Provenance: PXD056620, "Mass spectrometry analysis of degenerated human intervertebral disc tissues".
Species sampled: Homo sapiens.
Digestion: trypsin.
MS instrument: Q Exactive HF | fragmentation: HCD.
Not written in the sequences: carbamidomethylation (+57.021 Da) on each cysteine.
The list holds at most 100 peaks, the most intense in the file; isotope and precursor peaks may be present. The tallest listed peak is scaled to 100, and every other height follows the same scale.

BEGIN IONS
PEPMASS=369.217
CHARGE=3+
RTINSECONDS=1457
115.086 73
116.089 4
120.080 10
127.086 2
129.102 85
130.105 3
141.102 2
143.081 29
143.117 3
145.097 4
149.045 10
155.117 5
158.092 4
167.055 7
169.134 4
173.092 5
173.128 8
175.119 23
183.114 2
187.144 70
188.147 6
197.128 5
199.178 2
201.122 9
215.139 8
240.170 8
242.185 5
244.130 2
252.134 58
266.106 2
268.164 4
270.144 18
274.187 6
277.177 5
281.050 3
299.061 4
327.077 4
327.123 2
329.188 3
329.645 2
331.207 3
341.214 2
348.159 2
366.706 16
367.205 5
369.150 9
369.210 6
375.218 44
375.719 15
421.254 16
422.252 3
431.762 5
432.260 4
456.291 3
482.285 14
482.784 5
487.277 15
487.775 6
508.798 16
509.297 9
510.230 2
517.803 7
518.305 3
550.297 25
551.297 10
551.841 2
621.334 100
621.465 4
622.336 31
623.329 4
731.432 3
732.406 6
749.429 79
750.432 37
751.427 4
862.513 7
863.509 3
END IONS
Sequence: AATIKAEFVR
Conf.: confident
Modified residues: none; Cleavages seen: 9 of 9; Protein: Cartilage intermediate layer protein 1 (CILP, O75339); Residues: 296-305; Measured neutral mass: 1104.629 Da; Stretches of unproven order: none
Marked peaks: 175.119 -> y1, 274.187 -> y2, 421.254 -> y3, 550.297 -> y4, 621.334 -> y5, 749.429 -> y6, 375.218 -> y6^2, 862.513 -> y7, 431.762 -> y7^2, 482.285 -> y8^2, 517.803 -> y9^2, 143.081 -> b2, 244.130 -> b3, 158.092 -> y1-NH3, 732.406 -> y6-NH3, 366.706 -> y6-NH3^2, 508.798 -> y9-H2O^2, 115.086 -> a2, 145.097 -> AT-CO internal, 173.092 -> AT internal, 187.144 -> TI-CO internal, 197.128 -> TI-H2O internal, 215.139 -> TI internal, 242.185 -> IK internal, 120.080 -> Imm-F, 116.089 -> a2 iso1, 188.147 -> TI-CO internal iso1, 367.205 -> y6-NH3^2 iso1, 375.719 -> y6^2 iso1, 432.260 -> y7^2 iso1, 482.784 -> y8^2 iso1, 509.297 -> y9-H2O^2 iso1, 518.305 -> y9^2 iso1, 551.297 -> y4 iso1, 622.336 -> y5 iso1, 750.432 -> y6 iso1, 863.509 -> y7 iso1